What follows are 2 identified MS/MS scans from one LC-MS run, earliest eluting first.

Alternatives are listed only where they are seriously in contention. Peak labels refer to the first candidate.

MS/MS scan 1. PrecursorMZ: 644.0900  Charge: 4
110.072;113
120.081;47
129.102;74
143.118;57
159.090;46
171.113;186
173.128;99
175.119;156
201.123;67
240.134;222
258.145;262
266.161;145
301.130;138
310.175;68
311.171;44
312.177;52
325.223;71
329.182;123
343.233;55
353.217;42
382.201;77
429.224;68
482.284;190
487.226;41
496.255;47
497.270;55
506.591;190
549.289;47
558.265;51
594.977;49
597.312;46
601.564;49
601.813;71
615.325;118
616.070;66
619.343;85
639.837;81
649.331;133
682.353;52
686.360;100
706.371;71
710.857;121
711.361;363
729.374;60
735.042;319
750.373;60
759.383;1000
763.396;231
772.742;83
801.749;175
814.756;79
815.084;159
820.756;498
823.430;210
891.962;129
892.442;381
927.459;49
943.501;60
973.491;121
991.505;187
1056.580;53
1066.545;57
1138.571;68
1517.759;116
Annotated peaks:
ion	m/z
y1 +R	175.119
y2 +H	312.177
y4 +GI	482.284
y5 +H	619.343
y5^2	310.175
y6 +S	706.371
y7 +G	763.396
y7^2	382.201
y8 +E	892.442
y9 +V	991.505
y9^2	496.255
y10 +F	1138.571
y13^2 +PNA	710.857
y14 +P	1517.759
y14^2	759.383
y14^3	506.591
y15^2 +K	823.430
y15^3	549.289
y16^2 +H	891.962
y16^3	594.977
y17^2 +Y	973.491
y17^3	649.331
y18^3 +V	682.353
y19^2 +S	1066.545
y19^3	711.361
y20^3 +A	735.042
y21^3 +L	772.742
y22^3 +S	801.749
y22^4	601.564
y23^3 +G	820.756
b2 +IG	171.113
b3 +S	258.145
b10	1056.580
y14-H2O^2	750.373
b3-H2O	240.134
b4-H2O	353.217
a2	143.118
precursor-NH3^4	639.837
internal SL-CO	173.128
internal SL	201.123
internal HK	266.161
internal YH	301.130
internal GSLA	329.182
internal YHK	429.224
imm H	110.072
imm F	120.081
y22^4+i	601.813
Sequences that fit:
1. IGSLASVYHKPPNAFVEGSHGIHR (prob. 0.99)

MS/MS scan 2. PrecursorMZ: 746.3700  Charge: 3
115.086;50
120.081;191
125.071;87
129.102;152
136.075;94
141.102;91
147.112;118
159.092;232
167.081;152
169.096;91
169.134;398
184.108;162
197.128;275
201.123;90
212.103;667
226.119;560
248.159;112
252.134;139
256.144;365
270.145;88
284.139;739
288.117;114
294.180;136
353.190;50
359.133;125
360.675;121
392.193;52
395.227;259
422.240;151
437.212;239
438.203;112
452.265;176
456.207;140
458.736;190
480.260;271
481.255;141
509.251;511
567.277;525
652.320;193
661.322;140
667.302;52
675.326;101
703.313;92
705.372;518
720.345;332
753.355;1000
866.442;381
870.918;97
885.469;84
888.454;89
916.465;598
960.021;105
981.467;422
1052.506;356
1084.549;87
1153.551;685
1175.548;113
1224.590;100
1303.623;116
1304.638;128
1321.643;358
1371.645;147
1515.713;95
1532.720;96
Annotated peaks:
ion	m/z
y1 +K	147.112
y2 +T	248.159
y3 +F	395.227
y5 +GD	567.277
y5^2	284.139
y6 +W	753.355
y7 +I	866.442
y8 +D	981.467
y9 +A	1052.506
y10 +T	1153.551
y11 +A	1224.590
y12 +P	1321.643
y12^2	661.322
y14 +PN	1532.720
b2 +PV	197.128
b3 +P	294.180
b4 +W	480.260
b6 +PQ	705.372
b8 +PN	916.465
b10 +PA	1084.549
y1-H2O	129.102
y12-H2O	1303.623
y12-H2O^2	652.320
y14-NH3	1515.713
y16-NH3^2	870.918
a2	169.134
a4	452.265
internal PA-CO	141.102
internal PA	169.096
internal PN-CO	184.108
internal PN	212.103
internal PQ	226.119
internal PAT-H2O	252.134
internal PAT	270.145
internal TAD	288.117
internal WGD	359.133
internal PQPN	437.212
internal PATAD	456.207
internal PWPQ	509.251
internal PWPQPN	720.345
imm F	120.081
imm W	159.092
Sequences that fit:
1. PVPWPQPNPATADIWGDFTK (prob. 0.99)

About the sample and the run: The origin of the sample is Homo sapiens. The fragmentation method was HCD.